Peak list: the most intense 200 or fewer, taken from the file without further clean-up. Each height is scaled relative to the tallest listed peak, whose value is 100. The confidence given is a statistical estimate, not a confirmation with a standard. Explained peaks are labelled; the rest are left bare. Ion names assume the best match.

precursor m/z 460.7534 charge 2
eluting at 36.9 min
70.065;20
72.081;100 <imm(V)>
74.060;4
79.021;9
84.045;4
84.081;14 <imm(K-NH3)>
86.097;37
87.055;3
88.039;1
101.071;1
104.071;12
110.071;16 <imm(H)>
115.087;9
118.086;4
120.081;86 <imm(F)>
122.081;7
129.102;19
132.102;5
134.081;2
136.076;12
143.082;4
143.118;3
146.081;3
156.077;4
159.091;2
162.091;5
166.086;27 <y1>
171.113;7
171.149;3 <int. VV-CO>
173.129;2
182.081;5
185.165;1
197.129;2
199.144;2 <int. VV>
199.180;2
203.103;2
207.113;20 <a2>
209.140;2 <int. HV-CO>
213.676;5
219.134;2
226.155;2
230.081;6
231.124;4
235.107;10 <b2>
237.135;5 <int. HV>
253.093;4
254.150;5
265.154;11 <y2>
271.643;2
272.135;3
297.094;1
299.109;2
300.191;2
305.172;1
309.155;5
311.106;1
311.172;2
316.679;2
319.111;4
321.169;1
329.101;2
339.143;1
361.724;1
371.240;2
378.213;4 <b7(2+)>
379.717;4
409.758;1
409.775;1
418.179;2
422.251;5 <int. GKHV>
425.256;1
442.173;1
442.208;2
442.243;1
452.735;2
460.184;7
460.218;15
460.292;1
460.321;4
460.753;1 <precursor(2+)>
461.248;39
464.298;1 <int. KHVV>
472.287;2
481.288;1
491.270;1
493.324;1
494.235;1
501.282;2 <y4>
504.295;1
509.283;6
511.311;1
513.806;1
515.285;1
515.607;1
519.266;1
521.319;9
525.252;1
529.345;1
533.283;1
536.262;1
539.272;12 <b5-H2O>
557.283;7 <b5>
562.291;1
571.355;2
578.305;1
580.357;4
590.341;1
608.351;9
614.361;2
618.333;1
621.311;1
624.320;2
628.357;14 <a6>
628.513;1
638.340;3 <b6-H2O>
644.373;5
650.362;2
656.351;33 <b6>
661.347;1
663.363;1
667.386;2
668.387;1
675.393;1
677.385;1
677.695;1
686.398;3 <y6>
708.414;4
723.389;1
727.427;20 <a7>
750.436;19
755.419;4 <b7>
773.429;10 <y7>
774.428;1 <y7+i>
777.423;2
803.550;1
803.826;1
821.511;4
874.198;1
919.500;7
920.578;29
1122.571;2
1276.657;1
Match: FSGKHVVF
How sure: 0.98
Elemental formula: C45H65N11O10 | Monoisotopic mass: 919.4916 Da | Cleavages seen: 6 of 7 | Protein: Small ribosomal subunit protein eS7 (RPS7, P62081) | Protein positions: 87-94 | Protein's organism: Homo sapiens | Stretches of unproven order: G3-K4

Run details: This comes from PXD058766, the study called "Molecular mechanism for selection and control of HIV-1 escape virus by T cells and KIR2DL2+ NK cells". The study's record names Homo sapiens and Human immunodeficiency virus 1. The sample: strain: CD4.221-C*12:02; material: B lymphoblastoid cells; treatment: HIV-1 NL4-3 PolV472A infection; genotype: virus Pol V472A mutant; time: 3 days post infection; extract: HLA class I peptides (W6/32 immunoprecipitation); fraction: odd fraction pool. Which protease was used? None; the peptides were measured undigested. Data acquired on Q Exactive HF.